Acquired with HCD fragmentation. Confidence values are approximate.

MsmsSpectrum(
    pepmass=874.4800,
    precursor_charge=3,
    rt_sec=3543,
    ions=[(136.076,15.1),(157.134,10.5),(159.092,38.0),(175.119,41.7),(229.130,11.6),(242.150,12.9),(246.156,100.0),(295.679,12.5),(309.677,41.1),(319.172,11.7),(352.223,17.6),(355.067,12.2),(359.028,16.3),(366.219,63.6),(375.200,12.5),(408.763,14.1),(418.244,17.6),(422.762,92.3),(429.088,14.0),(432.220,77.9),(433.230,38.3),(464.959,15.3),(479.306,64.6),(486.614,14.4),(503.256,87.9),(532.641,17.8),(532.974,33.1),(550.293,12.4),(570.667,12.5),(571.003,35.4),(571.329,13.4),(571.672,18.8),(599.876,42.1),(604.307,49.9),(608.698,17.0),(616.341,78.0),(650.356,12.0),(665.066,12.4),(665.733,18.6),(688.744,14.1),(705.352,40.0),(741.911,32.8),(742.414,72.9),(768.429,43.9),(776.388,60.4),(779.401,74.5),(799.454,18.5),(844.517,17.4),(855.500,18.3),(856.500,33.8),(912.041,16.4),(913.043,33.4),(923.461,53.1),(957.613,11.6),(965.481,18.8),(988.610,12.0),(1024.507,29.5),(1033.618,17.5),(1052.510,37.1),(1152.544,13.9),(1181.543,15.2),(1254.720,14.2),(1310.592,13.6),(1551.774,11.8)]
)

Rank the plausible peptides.
LRPGGHLLLIGALEESWYLAGEAR - firm

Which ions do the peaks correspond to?
136.076 (Imm-Y), 159.092 (Imm-W), 175.119 (y1), 229.130 (y2-NH3), 242.150 (IGA internal), 246.156 (y2), 309.677 (b6++), 366.219 (b7++), 375.200 (y3), 422.762 (b8++), 432.220 (y4), 479.306 (b9++), 503.256 (y5), 599.876 (b12++), 616.341 (y6), 776.388 (y14++), 779.401 (y7), 844.517 (b8), 957.613 (b9), 965.481 (y8), 1052.510 (y9), 1181.543 (y10), 1310.592 (y11), 1551.774 (y14)

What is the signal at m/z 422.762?
The annotation at m/z 422.762 is b8++, which stands for the first 8 residues (LRPGGHLL), charge 2+.

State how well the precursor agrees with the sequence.
Theoretical m/z 874.4781; mass error +2.1 ppm.

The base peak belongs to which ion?
The peak at m/z 246.156 comes from y2, that is, the last 2 residues (AR), charge 1+.